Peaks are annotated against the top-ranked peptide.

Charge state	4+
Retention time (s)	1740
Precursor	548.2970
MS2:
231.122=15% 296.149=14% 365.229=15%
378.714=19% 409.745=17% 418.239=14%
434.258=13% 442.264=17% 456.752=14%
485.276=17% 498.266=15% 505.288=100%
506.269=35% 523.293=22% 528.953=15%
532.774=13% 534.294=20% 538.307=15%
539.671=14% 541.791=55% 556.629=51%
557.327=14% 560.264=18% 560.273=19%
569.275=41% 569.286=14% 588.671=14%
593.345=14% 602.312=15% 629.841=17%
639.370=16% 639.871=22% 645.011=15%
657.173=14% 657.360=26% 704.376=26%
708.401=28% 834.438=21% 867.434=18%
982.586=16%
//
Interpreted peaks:
538.307	y(4)
867.434	y(7) +EEA
498.266	y(8)^2+ +K
639.871	y(11)^2+ +VAI
704.376	y(12)^2+ +E
834.438	y(14)^2+ +PY
556.629	y(14)^3+
602.312	y(15)^3+ +H
645.011	y(16)^3+ +K
523.293	b(5)
506.269	b(9)^2+
541.791	b(10)^2+ +A
505.288	b(5)-H2O
532.774	b(10)-H2O^2+
365.229	internal VKH
442.264	internal AIKE
560.273	internal PYEVA
Putative peptide: ASVKHPYEVAIKEEAKLFM, 99%
Calculated monoisotopic mass: 2189.1555 Da; Mass error: +1.6 ppm; Intensity explained: 54%; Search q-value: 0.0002; Protein: Peroxisomal bifunctional enzyme (Ehhadh, Q9DBM2); Position in protein: 237-255; Organism: Mus musculus; Precursor neutral mass: 2189.159 Da; Order taken from the database: A1-V3, P6-Y7, E13-A15, K16-M19

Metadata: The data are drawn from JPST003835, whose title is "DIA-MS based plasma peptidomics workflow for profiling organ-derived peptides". organism=Mus musculus. Recorded for this sample: material: kidney; extract: endogenous peptide extract. The spectra come from peptides that were not subjected to protease digestion. These spectra were measured on timsTOF HT.